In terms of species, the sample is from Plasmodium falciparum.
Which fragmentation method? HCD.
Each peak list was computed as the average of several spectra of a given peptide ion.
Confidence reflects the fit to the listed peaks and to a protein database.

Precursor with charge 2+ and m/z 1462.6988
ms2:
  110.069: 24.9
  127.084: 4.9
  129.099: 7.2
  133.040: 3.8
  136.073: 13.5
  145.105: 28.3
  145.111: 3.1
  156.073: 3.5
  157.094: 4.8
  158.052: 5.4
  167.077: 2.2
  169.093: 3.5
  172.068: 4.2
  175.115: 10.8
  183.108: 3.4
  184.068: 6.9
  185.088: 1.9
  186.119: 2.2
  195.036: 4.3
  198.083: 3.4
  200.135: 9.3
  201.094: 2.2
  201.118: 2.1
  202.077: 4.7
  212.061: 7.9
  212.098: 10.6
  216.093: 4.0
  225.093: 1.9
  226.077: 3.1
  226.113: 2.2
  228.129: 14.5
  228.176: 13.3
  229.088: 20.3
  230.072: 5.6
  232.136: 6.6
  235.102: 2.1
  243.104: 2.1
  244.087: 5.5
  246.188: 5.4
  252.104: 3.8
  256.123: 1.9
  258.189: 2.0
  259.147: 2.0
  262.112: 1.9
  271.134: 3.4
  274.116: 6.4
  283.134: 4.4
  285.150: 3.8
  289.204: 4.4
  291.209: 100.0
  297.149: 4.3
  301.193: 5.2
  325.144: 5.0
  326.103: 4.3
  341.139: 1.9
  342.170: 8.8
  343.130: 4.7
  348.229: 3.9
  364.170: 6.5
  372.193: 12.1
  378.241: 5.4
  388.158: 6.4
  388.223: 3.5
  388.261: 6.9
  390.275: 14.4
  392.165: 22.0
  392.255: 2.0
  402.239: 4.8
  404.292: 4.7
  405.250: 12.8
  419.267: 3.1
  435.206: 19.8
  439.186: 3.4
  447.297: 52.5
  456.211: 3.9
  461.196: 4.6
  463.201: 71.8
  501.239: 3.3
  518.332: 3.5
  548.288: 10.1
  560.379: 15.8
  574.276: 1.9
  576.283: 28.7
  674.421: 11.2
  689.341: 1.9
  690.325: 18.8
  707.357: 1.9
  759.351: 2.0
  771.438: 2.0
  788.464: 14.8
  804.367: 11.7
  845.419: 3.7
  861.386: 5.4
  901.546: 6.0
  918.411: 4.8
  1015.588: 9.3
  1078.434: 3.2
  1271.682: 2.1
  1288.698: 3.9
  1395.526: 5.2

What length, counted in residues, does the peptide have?
Peptide length = 24 residues.

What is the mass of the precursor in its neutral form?
M = (m/z − 1.00728) × 2 = 2923.383 Da.

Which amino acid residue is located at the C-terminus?
Lysine (K)

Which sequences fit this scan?
(itraq4)-SC(cam)AINNGGC(cam)SDDQIC(cam)ININNIGVK(itraq4) (confident, 99%)

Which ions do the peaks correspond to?
291.209 (y1) | 463.201 (b3) | 447.297 (y3) | 576.283 (b4) | 145.105 (cleaved tag) | 392.165 (b2) | 229.088 (internal NN) | 435.206 (a3) | 690.325 (b5) | 560.379 (y4) | 788.464 (y6) | 228.129 (internal IN) | 390.275 (y2) | 804.367 (b6) | 674.421 (y5) | 548.288 (a4) | 200.135 (internal IN-CO) | 1015.588 (y8) | 342.170 (internal INN) | 129.099 (internal GV-CO) | 232.136 (b1) | 364.170 (a2) | 388.158 (internal C(cam)IN) | 274.116 (internal IC(cam)) | 901.546 (y7) | 244.087 (internal DQ) | 861.386 (b7) | 1395.526 (b12) | 157.094 (internal GV) | 918.411 (b8) | 343.130 (internal NNGG) | 172.068 (internal NG) | 216.093 (internal DQ-CO) | 1288.698 (y10) | 456.211 (internal NINN) | 133.040 (imm C(cam)) | 285.150 (internal NIG) | 501.239 (internal IC(cam)IN) | 1078.434 (b9) | 201.094 (internal NN-CO) | 1271.682 (y10-NH3) | 771.438 (y6-NH3)

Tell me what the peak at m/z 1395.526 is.
m/z 1395.526 = b12; the first 12 residues (SCAINNGGCSDD), charge 1+.

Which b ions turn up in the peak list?
b1, b2, b3, b4, b5, b6, b7, b8, b9 and b12.

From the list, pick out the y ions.
y1, y2, y3, y4, y5, y6, y7, y8 and y10.